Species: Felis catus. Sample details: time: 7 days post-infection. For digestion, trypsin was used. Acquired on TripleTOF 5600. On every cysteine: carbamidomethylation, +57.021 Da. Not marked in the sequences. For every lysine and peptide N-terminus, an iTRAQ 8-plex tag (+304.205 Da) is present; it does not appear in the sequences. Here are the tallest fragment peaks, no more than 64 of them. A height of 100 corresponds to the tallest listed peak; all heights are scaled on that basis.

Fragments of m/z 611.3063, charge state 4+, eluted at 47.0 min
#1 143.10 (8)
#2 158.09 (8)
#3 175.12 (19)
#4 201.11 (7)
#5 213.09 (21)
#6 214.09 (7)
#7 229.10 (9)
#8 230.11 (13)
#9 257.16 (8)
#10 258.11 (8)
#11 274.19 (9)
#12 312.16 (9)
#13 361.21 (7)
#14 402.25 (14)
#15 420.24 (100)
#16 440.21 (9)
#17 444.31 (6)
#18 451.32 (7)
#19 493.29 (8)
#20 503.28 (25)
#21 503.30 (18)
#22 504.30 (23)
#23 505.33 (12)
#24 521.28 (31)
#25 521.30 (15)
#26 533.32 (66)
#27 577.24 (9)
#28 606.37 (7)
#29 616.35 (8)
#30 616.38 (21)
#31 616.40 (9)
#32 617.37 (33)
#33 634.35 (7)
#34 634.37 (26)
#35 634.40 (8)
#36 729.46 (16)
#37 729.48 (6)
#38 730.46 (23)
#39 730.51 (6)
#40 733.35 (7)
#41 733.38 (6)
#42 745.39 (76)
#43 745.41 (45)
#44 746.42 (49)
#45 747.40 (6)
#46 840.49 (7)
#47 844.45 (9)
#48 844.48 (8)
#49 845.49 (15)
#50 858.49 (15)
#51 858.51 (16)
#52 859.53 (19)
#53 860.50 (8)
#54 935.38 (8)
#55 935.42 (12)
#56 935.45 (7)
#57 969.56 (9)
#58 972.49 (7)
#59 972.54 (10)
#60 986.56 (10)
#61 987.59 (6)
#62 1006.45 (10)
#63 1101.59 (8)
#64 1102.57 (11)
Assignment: SEIIPMFSNLASDEQDSVR
ID confidence: 90%
Molecular formula: C97[13C]7H168N27[15N]O37S
Precursor mass error: -3.7 ppm
Share of listed intensity explained: 22%
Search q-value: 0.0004
Species: Felis catus
Annotated peaks:
* 521.28 = b2+
* 634.37 = b3+
* 503.28 = b2-H2O+
* 175.12 = y1+
* 729.46 = b4-H2O+
* 230.11 = y4-NH3++
* 935.42 = y8+
* 1006.45 = y9+
* 577.24 = internal PMFSN
* 274.19 = y2+
* 616.35 = b3-H2O+
* 493.29 = a2+
* 257.16 = y2-NH3+
* 158.09 = y1-NH3+
* 606.37 = a3+
* 733.35 = y6+
* 361.21 = y3+